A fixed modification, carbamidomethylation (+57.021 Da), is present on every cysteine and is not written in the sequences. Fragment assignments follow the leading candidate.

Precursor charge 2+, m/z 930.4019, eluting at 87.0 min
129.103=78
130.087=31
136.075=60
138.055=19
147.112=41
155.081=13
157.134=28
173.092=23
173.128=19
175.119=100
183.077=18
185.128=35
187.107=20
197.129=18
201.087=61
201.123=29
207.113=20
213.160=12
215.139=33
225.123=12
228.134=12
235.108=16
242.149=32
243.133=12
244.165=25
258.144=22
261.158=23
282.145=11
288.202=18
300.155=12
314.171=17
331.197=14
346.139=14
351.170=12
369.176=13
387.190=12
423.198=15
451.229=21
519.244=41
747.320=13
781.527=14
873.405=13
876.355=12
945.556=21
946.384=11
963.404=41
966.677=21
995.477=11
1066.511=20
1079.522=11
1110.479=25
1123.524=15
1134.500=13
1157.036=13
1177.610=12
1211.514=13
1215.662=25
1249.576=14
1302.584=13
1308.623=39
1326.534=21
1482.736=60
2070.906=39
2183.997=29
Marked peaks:
  147.112 y_1 +K
  519.244 y_5
  747.320 y_7 +NN
  876.355 y_8 +E
  963.404 y_9 +S
  1110.479 y_10 +F
  1211.514 y_11 +T
  1326.534 y_12 +D
  201.087 b_2 +EA
  300.155 b_3 +V
  387.190 b_4 +S
  129.103 y_1-H2O
  130.087 y_1-NH3
  258.144 y_2-H2O
  946.384 y_9-NH3
  183.077 b_2-H2O
  282.145 b_3-H2O
  369.176 b_4-H2O
  173.092 a_2
Candidates:
1. EAVSFDTFSENNGGEEK 99%
Modifications: none
Formula: C78H114N20O33
Monoisotopic mass: 1858.7857 Da
Precursor mass error: +1.9 ppm
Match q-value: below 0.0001
Protein's organism: Schistosoma mansoni
Precursor neutral mass: 1858.789 Da
Order not fixed by the main ion series: E1-A2, G13-E16

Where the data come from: The sample comes from Schistosoma mansoni. Proteins were subjected to digestion with trypsin.